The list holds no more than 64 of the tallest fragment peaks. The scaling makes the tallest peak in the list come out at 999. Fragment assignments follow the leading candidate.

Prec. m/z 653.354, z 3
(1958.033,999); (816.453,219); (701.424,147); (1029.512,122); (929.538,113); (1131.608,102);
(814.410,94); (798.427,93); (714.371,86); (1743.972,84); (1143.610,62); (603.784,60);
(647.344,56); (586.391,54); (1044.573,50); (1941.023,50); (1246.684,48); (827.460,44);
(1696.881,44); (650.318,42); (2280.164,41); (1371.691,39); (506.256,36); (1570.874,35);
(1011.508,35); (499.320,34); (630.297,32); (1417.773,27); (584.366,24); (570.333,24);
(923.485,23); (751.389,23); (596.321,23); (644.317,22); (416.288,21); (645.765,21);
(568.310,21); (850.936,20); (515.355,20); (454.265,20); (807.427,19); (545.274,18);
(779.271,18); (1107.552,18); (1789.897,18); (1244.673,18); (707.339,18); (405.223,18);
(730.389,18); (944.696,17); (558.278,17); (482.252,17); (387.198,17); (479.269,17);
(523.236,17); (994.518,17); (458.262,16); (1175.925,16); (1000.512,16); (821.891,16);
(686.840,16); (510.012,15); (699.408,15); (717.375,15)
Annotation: b7-H2O++ at 405.22, y3 at 416.29, b9-H2O++ at 506.26, y4 at 515.36, b5-H2O at 568.31, y5 at 586.39, parent-H2O+++ at 647.34, b12++ at 686.84, y6 at 701.42, b6 at 714.37, y13++ at 751.39, y7-H2O at 798.43, y7 at 816.45, b7 at 827.46, y8 at 929.54, b9-H2O at 1011.51, b9 at 1029.51, y9 at 1044.57, y10 at 1131.61, y11 at 1244.67, parent at 1958.03
Hits:
1. SQLKEQISDIDDAVRKL (99%)
Modifications: none
Molecular formula: C83H144N24O30
Matched intensity: 65%
Cleavages seen: 10 of 16
Order not fixed by the main ion series: S1-K4, E5-Q6, R15-L17

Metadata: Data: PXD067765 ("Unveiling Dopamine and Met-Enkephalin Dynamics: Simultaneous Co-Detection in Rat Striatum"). Sample: Rattus norvegicus. Recorded for this sample: material: striatal slice releasate; extract: C18 microbead capture. The peptides went into the measurement without being digested by a protease. Note that the instrument was timsTOF Pro 2.